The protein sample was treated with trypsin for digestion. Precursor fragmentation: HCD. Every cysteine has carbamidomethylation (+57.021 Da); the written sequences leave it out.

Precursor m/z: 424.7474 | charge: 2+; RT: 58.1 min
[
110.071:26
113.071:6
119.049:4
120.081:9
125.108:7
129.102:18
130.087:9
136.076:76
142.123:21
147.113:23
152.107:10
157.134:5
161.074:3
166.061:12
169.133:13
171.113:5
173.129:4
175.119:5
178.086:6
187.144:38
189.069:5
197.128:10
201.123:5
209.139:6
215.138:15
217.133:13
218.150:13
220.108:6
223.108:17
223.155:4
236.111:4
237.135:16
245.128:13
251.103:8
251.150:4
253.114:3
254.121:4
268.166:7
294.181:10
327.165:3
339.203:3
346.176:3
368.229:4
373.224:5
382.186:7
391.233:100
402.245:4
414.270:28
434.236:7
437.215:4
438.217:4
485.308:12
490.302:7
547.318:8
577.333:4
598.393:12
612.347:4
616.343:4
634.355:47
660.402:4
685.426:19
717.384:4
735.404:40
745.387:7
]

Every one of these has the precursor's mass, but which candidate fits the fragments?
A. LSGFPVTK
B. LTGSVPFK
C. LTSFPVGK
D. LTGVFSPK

B fits best.

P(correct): 99%
Peak annotations: [(391.23, "y3"), (634.36, "y6"), (735.40, "y7"), (187.14, "a2"), (147.11, "y1"), (129.10, "y1-H2O"), (215.14, "b2"), (294.18, "y2"), (197.13, "b2-H2O"), (120.08, "imm(F)"), (130.09, "y1-NH3"), (490.30, "y4"), (373.22, "y3-H2O"), (577.33, "y5"), (616.34, "y6-H2O")]